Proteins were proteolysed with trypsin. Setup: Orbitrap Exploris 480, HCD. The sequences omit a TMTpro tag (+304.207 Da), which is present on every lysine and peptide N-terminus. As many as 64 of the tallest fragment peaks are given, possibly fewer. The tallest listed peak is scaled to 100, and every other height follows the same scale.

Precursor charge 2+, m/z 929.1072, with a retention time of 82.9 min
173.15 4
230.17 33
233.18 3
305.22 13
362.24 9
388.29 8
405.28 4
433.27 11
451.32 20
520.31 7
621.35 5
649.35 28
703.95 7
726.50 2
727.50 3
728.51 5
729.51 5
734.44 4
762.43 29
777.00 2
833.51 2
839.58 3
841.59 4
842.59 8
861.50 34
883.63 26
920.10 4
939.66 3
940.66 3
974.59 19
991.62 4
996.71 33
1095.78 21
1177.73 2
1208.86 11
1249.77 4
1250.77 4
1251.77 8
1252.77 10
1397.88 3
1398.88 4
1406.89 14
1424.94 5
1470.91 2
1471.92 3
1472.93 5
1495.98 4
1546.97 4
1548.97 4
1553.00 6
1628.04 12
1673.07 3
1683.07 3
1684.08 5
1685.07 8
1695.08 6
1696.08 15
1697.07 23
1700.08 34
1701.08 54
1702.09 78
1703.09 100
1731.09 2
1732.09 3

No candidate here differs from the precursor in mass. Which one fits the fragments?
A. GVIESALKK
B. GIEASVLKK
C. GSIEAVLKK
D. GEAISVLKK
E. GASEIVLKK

E.

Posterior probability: 99%
Peak labels: intact tag at 305.22; b1 at 362.24; a2 at 405.28; b2 at 433.27; y1 at 451.32; b3 at 520.31; a4 at 621.35; b4 at 649.35; b8++ at 703.95; a5 at 734.44; b5 at 762.43; a6 at 833.51; b6 at 861.50; y2 at 883.63; parent-H2O++ at 920.10; b7 at 974.59; y3 at 996.71; y4 at 1095.78; y5 at 1208.86; b8 at 1406.89; y7 at 1424.94; y8 at 1495.98